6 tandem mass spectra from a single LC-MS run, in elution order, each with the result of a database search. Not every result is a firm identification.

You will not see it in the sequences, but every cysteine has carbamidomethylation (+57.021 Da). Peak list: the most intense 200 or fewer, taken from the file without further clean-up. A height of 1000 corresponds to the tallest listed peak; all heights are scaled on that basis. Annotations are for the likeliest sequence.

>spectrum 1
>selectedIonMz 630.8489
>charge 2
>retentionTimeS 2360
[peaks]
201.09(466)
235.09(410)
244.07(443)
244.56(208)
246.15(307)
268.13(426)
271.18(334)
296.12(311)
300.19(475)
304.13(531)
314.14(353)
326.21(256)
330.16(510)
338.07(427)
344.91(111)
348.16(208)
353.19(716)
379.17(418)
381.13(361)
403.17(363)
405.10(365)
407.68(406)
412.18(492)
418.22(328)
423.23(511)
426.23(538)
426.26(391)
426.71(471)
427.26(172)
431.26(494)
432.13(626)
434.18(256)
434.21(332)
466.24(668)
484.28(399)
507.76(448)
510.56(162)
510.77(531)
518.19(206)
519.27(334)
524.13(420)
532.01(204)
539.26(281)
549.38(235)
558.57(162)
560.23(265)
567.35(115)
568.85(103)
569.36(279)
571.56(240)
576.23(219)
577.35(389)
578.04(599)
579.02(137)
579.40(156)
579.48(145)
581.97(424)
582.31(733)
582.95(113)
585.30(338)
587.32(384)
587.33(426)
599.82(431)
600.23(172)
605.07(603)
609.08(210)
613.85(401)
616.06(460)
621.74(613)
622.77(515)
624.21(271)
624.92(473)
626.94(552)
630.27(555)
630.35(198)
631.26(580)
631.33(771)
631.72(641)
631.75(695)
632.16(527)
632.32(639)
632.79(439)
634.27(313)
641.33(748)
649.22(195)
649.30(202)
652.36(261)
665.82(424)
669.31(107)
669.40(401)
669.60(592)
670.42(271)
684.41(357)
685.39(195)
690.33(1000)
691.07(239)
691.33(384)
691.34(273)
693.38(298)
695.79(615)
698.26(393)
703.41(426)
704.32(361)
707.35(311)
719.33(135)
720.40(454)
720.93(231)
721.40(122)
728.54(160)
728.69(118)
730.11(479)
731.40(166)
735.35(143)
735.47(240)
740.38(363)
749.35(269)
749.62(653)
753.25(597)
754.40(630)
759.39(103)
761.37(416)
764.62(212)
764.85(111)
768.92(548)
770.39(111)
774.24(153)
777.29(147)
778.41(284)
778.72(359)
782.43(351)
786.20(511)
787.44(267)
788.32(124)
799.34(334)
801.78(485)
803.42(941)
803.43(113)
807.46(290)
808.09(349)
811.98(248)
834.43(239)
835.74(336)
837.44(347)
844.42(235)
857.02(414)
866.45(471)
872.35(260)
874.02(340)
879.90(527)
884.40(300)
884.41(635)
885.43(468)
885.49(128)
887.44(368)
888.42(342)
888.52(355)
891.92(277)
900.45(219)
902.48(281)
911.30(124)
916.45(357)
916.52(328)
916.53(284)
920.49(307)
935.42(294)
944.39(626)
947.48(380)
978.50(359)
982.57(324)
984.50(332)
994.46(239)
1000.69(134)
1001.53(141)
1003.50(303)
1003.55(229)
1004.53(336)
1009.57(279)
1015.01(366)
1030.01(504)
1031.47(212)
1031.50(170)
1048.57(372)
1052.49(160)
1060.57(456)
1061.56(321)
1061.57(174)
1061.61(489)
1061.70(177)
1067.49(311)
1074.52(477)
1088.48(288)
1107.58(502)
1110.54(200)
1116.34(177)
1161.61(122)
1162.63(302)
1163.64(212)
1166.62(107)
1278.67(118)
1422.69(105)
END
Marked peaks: 304.13 (y2 +ER) | 577.35 (y4 +CI) | 690.33 (y5 +I) | 803.42 (y6 +L) | 916.45 (y7 +L) | 1003.50 (y8 +S) | 1060.57 (y9 +G) | 1161.61 (y10 +T) | 201.09 (b2 +VT) | 684.41 (b7) | 844.42 (b8 +C) | 560.23 (y4-NH3) | 621.74 (parent-H2O++) | 685.39 (b7 isotope) | 1061.56 (y9 isotope)
Candidate peptides:
1. VTGSLLICIER (tentative)

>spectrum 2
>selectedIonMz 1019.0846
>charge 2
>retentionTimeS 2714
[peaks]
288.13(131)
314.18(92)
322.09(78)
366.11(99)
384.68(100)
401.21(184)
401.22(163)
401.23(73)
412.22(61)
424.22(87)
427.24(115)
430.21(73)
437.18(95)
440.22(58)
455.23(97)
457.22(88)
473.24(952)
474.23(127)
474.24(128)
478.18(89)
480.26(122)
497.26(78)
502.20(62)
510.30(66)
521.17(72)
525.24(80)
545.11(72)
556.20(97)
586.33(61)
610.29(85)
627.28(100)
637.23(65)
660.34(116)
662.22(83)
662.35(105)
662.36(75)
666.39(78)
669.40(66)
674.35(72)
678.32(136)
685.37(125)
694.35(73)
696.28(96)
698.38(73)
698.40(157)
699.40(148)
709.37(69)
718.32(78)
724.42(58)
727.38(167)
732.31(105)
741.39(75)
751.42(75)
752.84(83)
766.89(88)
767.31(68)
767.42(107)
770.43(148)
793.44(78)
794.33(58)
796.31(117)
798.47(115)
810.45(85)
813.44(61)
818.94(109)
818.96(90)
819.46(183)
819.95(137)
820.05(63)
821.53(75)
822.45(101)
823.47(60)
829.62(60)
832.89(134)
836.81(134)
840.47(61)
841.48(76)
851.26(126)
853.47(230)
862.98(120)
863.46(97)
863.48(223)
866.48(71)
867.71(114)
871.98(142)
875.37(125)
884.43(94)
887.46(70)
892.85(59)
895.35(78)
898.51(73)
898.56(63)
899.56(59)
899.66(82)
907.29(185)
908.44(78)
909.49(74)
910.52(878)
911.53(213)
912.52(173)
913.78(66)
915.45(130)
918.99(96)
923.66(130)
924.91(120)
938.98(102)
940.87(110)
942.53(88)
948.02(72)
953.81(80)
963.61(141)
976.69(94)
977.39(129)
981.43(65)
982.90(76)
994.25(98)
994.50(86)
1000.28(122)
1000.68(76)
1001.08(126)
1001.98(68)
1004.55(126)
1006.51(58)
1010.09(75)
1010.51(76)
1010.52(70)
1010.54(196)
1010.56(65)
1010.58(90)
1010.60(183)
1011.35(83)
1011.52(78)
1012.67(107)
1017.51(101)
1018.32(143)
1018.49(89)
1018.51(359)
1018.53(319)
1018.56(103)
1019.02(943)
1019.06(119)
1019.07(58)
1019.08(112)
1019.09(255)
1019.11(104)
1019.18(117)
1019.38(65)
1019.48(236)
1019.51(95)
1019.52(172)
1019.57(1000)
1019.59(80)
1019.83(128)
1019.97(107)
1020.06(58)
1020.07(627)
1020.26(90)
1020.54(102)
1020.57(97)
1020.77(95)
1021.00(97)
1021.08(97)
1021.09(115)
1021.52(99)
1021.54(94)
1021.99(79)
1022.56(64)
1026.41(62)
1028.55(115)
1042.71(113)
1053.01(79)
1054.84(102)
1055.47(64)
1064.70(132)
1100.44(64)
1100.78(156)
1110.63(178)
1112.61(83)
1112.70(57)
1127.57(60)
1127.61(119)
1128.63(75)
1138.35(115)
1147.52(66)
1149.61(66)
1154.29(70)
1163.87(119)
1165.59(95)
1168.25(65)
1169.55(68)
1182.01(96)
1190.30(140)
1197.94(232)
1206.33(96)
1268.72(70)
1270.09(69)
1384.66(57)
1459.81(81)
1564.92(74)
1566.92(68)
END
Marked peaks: nothing assigned
Candidate peptides: unassigned

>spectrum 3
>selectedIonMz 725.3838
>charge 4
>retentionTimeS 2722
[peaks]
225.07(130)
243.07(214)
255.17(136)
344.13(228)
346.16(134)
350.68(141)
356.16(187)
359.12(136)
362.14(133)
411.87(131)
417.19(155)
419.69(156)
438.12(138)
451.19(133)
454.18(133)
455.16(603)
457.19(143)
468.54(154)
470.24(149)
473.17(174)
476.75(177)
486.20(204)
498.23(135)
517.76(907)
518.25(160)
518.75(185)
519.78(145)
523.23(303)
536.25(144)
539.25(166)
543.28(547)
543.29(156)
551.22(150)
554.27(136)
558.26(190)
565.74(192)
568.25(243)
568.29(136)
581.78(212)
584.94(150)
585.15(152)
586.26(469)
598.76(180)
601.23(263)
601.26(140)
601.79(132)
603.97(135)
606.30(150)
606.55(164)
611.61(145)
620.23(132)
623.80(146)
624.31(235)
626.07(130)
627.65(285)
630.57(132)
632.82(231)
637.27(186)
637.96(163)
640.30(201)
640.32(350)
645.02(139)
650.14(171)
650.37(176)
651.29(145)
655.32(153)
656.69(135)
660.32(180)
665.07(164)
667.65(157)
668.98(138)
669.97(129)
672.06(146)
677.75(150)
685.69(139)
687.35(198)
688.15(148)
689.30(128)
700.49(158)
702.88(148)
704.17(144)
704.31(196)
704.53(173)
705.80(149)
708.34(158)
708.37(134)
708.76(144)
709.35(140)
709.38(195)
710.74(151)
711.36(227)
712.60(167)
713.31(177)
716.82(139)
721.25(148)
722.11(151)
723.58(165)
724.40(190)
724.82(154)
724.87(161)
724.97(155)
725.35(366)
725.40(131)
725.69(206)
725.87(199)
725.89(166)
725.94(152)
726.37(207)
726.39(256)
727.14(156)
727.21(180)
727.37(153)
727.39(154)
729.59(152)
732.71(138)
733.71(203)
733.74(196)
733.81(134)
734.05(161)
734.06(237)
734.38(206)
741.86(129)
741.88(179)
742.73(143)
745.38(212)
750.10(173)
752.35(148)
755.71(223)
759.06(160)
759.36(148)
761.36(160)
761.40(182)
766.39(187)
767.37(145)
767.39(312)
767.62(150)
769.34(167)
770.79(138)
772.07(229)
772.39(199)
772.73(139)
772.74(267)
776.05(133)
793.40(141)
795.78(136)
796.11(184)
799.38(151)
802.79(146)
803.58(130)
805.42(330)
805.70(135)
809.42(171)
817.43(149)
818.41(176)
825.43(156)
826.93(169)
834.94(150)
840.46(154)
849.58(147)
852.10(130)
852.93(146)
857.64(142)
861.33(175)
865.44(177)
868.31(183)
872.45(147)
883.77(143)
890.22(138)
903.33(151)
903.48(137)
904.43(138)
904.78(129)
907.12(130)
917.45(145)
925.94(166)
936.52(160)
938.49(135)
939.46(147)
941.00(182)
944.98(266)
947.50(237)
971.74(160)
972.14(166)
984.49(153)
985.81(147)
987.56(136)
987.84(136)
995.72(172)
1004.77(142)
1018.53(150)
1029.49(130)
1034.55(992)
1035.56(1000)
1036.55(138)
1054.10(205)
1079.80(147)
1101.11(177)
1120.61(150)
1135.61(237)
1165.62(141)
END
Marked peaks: 543.28 (y5) | 767.39 (y7 +SH) | 1034.55 (y10 +PGI) | 517.76 (y10++) | 1135.61 (y11 +T) | 473.17 (b4) | 586.26 (b5 +L) | 455.16 (b4-H2O)
Candidate peptides:
1. ETNQLNPLTHVAVAFQTPGISHPDAIK (fairly confident)
Modifications: none
Matched intensity: 11%
Protein match: Ubiquinol-cytochrome-c reductase complex core protein I, mitochondrial (P43264)

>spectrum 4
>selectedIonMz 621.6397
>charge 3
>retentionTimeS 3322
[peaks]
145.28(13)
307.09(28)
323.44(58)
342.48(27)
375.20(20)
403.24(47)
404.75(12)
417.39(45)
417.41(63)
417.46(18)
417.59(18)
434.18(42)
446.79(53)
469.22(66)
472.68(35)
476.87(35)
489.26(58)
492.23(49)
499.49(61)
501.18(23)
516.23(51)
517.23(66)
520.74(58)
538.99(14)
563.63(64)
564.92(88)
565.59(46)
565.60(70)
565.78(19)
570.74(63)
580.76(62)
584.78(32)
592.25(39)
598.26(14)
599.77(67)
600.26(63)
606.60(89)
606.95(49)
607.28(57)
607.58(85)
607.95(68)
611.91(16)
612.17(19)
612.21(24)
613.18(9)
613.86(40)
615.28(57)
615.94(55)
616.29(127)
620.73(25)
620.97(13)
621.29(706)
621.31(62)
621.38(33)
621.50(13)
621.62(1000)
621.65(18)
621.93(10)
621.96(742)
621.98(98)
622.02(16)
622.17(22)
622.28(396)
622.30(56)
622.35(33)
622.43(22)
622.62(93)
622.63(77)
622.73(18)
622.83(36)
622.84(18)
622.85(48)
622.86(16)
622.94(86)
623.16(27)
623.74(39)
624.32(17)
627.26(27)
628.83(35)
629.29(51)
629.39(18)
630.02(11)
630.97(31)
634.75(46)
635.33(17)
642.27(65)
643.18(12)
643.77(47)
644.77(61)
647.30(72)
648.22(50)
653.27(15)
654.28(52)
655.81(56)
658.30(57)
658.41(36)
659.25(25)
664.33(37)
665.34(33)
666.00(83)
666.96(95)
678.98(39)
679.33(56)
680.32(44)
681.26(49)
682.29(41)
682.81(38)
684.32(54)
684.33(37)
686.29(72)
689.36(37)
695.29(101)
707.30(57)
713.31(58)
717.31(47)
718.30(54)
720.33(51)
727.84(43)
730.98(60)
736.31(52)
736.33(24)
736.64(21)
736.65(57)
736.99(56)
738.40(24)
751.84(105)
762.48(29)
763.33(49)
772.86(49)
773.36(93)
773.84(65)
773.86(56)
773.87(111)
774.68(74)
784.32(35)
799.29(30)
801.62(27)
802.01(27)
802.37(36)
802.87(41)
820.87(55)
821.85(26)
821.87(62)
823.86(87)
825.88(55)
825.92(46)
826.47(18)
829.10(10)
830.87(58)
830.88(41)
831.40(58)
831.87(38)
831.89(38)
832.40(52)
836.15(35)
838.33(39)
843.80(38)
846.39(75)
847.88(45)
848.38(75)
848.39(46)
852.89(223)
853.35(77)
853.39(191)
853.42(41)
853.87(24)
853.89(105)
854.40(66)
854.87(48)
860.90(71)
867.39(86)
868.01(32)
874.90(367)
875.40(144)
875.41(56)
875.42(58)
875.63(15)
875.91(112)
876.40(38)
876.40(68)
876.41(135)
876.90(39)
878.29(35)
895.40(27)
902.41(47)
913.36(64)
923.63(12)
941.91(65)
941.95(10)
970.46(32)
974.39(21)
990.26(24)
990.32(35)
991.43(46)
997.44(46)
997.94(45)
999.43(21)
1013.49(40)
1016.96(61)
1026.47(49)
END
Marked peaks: nothing assigned
Candidate peptides: unidentified

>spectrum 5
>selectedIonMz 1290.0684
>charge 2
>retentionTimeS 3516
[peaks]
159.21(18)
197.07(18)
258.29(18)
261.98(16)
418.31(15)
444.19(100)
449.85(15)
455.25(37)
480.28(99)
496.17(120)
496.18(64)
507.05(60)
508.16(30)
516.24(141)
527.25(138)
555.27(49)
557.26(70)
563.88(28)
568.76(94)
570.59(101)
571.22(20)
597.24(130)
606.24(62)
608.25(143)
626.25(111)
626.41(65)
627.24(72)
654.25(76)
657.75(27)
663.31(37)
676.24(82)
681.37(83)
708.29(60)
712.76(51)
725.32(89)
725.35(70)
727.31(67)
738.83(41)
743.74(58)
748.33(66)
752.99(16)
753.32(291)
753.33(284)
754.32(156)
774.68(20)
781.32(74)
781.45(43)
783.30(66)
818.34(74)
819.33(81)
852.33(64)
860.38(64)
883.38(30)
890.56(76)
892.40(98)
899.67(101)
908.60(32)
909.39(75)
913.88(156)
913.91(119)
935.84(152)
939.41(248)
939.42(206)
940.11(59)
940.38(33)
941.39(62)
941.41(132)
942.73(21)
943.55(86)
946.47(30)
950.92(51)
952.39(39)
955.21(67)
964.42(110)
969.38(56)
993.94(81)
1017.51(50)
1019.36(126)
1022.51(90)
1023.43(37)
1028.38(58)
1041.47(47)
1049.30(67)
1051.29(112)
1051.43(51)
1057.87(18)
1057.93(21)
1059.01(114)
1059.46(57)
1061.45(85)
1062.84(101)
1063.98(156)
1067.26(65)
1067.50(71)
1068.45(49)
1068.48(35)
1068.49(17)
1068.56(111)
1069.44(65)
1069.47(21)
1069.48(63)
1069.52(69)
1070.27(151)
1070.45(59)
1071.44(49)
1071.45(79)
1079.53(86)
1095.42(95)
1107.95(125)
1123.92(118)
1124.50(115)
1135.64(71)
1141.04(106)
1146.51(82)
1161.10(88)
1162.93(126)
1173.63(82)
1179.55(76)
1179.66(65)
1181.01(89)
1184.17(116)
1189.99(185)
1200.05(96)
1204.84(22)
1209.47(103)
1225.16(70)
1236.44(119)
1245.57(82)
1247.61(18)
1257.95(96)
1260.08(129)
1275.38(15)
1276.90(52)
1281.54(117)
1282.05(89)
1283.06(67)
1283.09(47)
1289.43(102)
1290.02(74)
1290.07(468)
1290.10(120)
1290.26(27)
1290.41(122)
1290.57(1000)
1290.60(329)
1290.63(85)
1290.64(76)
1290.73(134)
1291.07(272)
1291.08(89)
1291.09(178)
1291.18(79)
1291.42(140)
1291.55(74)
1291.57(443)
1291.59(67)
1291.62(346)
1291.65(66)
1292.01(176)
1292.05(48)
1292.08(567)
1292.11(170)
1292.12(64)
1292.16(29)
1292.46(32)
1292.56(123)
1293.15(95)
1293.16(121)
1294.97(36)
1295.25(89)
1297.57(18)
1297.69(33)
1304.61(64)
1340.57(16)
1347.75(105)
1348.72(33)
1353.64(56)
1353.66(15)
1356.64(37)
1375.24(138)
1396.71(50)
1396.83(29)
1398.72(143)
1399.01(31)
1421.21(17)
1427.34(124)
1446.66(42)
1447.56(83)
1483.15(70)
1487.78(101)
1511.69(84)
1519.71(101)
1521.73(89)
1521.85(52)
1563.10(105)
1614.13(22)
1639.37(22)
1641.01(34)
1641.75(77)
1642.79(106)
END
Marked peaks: 261.98 (y2 +DK) | 480.28 (y4 +MS) | 1059.46 (y9) | 1511.69 (y13) | 507.05 (b4) | 654.25 (b5 +F) | 753.32 (b6 +V) | 939.41 (b7 +W) | 1068.56 (b8 +E) | 1051.29 (b8-NH3) | 626.25 (a5) | 725.32 (a6) | 159.21 (immonium W) | 1069.44 (b8 isotope)
Candidate peptides:
1. AFCQFVWEPINQM(+15.99)FDAVMSDK (doubtful)
2. AFCQFVWEPINQMFDAVM(+15.99)SDK (doubtful)

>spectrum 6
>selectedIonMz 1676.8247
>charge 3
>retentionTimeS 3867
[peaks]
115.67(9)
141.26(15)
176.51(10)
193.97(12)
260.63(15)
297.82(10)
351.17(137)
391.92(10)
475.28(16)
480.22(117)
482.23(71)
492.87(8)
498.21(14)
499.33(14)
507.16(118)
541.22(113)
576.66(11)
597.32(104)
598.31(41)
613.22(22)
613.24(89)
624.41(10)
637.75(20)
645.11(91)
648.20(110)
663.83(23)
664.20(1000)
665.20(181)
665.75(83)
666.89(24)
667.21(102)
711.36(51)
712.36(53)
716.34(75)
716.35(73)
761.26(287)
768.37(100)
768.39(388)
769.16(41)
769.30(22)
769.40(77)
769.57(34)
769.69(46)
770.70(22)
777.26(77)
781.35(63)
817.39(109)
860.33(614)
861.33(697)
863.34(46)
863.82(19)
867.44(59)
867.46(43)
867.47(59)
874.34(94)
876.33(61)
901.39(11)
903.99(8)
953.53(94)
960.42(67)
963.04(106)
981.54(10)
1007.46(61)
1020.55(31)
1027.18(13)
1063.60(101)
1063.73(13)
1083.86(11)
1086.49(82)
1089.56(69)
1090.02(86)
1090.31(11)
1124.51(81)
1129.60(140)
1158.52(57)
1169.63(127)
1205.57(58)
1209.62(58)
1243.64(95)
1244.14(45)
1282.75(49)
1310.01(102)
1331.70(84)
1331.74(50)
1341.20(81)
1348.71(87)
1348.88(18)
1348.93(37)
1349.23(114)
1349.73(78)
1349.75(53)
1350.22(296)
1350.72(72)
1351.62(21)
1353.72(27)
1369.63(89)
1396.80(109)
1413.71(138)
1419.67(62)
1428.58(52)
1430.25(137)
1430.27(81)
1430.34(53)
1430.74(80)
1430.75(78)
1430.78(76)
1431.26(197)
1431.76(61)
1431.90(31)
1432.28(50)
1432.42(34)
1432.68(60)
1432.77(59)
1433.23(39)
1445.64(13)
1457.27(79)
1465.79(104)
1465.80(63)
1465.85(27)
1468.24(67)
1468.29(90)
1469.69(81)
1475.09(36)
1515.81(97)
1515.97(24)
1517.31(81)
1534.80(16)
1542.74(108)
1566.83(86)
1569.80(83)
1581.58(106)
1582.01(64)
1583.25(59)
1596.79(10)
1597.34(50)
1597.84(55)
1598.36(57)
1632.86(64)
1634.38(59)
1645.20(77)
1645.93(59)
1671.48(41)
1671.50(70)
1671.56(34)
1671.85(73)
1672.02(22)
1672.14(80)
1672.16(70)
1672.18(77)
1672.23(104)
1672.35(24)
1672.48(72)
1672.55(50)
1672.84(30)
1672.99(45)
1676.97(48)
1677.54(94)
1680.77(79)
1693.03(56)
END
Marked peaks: nothing assigned
Candidate peptides: no peptide assigned

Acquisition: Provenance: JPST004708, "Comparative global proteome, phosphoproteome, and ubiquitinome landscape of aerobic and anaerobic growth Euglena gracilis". The specimen is from Euglena gracilis. The sample: strain: NIES-48; material: cells; treatment: anaerobic (sealed, dark, no shaking, 2 days); medium: nitrogen-free modified Cramer-Myers medium pH 3.5; extract: K-epsilon-GG ubiquitin remnant peptide enrichment; method: timsTOF HT, 60 min gradient, DDA. Cleavage enzyme: trypsin. Low-resolution MS/MS; allow 0.5 m/z on fragment masses.